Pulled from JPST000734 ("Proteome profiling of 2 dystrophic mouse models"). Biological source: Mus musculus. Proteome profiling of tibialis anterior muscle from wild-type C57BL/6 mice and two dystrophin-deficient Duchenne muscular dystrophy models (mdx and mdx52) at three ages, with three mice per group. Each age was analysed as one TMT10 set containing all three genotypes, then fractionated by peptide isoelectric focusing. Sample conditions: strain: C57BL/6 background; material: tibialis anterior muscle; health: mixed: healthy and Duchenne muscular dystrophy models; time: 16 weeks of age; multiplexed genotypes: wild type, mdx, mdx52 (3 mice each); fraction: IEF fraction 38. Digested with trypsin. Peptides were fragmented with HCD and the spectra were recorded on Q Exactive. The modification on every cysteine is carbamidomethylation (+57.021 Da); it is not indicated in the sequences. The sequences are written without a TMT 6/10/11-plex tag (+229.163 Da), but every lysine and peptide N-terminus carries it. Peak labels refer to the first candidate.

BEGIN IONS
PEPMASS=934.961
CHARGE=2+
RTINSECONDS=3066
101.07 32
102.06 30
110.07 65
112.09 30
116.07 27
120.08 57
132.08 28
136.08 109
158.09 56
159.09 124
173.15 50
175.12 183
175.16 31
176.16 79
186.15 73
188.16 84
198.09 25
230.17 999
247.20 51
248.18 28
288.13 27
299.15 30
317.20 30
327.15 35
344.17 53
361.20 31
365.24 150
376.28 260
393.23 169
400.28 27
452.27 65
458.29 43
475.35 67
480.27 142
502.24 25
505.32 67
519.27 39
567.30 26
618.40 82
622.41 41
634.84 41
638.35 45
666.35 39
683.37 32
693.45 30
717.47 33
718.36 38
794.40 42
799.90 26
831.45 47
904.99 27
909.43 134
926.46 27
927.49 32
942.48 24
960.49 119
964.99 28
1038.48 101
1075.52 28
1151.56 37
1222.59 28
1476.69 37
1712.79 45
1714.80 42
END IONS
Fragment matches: 101.07 immonium Q, 102.06 immonium E, 112.09 immonium R-NH3, 136.08 immonium Y, 158.09 y1-NH3, 159.09 immonium W, 175.12 y1, 230.17 whole tag, 288.13 internal-TW, 344.17 y2-NH3, 361.20 y2, 365.24 a1, 393.23 b1, 452.27 a2, 480.27 b2, 502.24 y4-NH3, 519.27 y4, 638.35 a3, 666.35 b3, 718.36 y6, 794.40 b4, 831.45 y7, 909.43 b5, 926.46 precursor-NH3 2+, 942.48 y8-H2O, 960.49 y8, 1038.48 b6, 1075.52 y9, 1151.56 b7, 1222.59 b8, 1476.69 y12
Best hit: YSWQDEIAQGTWR, very high, 99%
Chemical formula: C82[13C]4H122N21[15N]O25
Theoretical neutral mass: 1867.9056 Da
Cleavages seen: 11 of 12
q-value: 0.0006
Protein match: Synemin (Synm, Q70IV5)
Species: Mus musculus